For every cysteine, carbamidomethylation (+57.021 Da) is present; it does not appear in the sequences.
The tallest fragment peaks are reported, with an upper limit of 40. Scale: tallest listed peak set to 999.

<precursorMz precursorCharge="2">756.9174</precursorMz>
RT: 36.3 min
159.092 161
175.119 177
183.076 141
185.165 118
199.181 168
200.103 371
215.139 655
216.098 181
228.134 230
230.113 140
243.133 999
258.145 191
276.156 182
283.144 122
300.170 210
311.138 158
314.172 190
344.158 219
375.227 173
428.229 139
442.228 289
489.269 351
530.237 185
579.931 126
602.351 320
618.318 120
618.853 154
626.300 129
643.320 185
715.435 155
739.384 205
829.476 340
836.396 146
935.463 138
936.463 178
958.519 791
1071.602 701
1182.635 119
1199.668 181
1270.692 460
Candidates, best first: {"LEAQIENLLNVEK": "99%"}
Elemental formula: C66H113N17O23; Calculated monoisotopic mass: 1511.8195 Da; Precursor mass error: +0.5 ppm; Matched intensity: 66%; Bond coverage: 10 of 12; Protein: 26S proteasome non-ATPase regulatory subunit 12 homolog A-like (LOC104230021, A0A1U7WUS5); Residues: 7-19; Residues the ladder does not order: L1-E2, E12-K13
Marked peaks:
159.092 161 (unassigned)
175.119 177 (unassigned)
183.076 141 (unassigned)
185.165 118 (unassigned)
199.181 168 (unassigned)
200.103 371 (int(AQ))
215.139 655 (a2)
216.098 181 (unassigned)
228.134 230 (int(NL))
230.113 140 (unassigned)
243.133 999 (b2)
258.145 191 (y2-H2O)
276.156 182 (y2)
283.144 122 (unassigned)
300.170 210 (unassigned)
311.138 158 (unassigned)
314.172 190 (b3)
344.158 219 (unassigned)
375.227 173 (y3)
428.229 139 (unassigned)
442.228 289 (b4)
489.269 351 (y4)
530.237 185 (unassigned)
579.931 126 (unassigned)
602.351 320 (y5)
618.318 120 (unassigned)
618.853 154 (unassigned)
626.300 129 (unassigned)
643.320 185 (unassigned)
715.435 155 (y6)
739.384 205 (unassigned)
829.476 340 (y7)
836.396 146 (unassigned)
935.463 138 (unassigned)
936.463 178 (unassigned)
958.519 791 (y8)
1071.602 701 (y9)
1182.635 119 (y10-NH3)
1199.668 181 (y10)
1270.692 460 (y11)

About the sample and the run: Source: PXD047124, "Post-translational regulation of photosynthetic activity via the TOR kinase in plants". The sample under study is from Nicotiana benthamiana. Sample details: material: leaf; treatment: biotin labelling; time: 30 min; extract: streptavidin enrichment of biotinylated proteins. The proteins had been digested by trypsin. Tandem mass spectra were obtained on Q Exactive by means of HCD fragmentation.